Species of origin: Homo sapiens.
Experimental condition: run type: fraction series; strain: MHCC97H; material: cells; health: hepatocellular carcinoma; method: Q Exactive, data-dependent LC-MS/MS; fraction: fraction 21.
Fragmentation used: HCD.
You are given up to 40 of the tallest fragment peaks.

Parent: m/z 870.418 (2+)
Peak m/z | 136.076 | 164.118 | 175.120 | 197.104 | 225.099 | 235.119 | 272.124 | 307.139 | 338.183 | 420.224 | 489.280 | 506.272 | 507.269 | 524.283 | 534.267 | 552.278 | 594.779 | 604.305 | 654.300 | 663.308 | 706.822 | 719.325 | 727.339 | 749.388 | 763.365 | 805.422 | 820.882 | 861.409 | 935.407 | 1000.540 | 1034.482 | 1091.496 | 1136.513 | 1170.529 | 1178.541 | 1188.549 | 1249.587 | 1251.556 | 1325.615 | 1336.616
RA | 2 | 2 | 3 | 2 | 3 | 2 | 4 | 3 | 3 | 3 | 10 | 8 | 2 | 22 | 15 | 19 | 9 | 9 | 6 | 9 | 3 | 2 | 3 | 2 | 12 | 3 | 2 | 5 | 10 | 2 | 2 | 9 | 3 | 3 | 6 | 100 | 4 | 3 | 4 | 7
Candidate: VDLSHPGVSEDDQVSR
Est. probability: 90%
PTMs: none
Elemental formula: C71H114N22O29
Calculated monoisotopic mass: 1738.8122 Da
Intensity explained: 85%
Backbone bonds with an ion: 12 of 15
Protein match: UDP-glucose 6-dehydrogenase (UGDH, O60701)
Protein's organism: Homo sapiens
What each peak is:
1188.549  y11
524.283  a5
552.278  b5
534.267  b5-H2O
763.365  y14++
489.280  y4
935.407  y8
663.308  y12++
1091.496  y10
594.779  y11++
604.305  y5
654.300  y12-H2O++
861.409  p-H2O++
1325.615  y12
706.822  y13++
805.422  b8
225.099  int(SH)
1251.556  b12
175.120  y1
338.183  int(LSH)
1136.513  b11
1170.529  y11-H2O
235.119  int(HP)
719.325  y6
1034.482  y9
820.882  y15++
197.104  int(SH-CO)